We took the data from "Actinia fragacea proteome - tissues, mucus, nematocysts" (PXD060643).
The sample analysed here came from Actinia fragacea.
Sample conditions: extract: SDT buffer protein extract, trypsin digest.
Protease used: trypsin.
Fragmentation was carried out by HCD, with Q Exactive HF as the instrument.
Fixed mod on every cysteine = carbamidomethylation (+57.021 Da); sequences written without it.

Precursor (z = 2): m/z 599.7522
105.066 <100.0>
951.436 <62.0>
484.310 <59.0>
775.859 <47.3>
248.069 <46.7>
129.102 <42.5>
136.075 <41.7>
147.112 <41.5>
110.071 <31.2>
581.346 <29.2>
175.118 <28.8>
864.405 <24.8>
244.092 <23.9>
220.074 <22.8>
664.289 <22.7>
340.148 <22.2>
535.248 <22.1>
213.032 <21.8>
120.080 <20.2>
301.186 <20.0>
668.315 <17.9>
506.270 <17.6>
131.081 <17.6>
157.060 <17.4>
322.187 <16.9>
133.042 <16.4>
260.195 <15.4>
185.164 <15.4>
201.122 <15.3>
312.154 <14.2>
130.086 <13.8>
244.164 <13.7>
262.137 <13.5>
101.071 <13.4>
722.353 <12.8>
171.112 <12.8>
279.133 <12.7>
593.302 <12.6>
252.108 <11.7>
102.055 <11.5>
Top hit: SCSSIESWDK
Confidence: secure
Modified residues: only the fixed ones | Molecular formula: C49H75N13O20S | Error: -6.1 ppm | Share of listed intensity explained: 33% | Backbone bonds with an ion: 6 of 9 | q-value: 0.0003 | Precursor neutral mass: 1197.490 Da | Specificity: one end was not made by the enzyme
Annotated peaks:
- 102.055: E immonium
- 129.102: y1-18
- 130.086: y1-17
- 133.042: C(cam) immonium
- 147.112: y1
- 220.074: a2
- 248.069: b2
- 262.137: y2
- 535.248: y4
- 664.289: y5
- 864.405: y7
- 951.436: y8